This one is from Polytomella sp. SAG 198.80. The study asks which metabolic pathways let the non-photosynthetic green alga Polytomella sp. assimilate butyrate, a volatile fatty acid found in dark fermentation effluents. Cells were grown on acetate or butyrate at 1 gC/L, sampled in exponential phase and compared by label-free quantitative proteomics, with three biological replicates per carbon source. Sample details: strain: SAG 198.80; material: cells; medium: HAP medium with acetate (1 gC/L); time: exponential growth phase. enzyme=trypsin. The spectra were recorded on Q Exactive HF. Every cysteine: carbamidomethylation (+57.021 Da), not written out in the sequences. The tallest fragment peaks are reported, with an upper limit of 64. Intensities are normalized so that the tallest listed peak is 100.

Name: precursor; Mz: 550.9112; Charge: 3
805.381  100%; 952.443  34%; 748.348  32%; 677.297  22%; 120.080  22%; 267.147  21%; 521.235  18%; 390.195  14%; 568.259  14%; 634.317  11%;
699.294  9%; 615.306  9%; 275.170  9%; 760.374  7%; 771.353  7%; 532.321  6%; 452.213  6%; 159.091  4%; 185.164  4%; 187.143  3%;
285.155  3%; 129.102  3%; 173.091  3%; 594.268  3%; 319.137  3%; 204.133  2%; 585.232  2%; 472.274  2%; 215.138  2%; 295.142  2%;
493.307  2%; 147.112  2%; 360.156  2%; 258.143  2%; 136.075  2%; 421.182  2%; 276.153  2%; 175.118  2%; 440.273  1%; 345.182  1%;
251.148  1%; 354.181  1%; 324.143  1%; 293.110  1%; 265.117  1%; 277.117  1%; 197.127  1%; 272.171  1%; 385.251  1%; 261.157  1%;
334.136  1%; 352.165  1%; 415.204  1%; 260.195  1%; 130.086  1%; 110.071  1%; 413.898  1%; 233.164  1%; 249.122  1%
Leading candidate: ELWHEAWMYEEK
Reliability: 90%
Modified residues: none
Molecular formula: C77H103N17O22S
Calculated monoisotopic mass: 1649.7184 Da
Mass error: -4.0 ppm
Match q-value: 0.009
Protein match: Uncharacterized protein (PPAR00522_LOCUS13487, A0A6U0WT60)
Residues: 74-85
Order taken from the database: E1-W7, Y9-E10
Assignments: 110.071 is Imm-H | 129.102 is y1-H2O | 130.086 is y1-NH3 | 136.075 is Imm-Y | 147.112 is y1 | 159.091 is Imm-W | 215.138 is a2 | 258.143 is y2-H2O | 276.153 is y2 | 568.259 is y4 | 677.297 is b5-H2O | 699.294 is y5 | 748.348 is b6-H2O | 952.443 is b7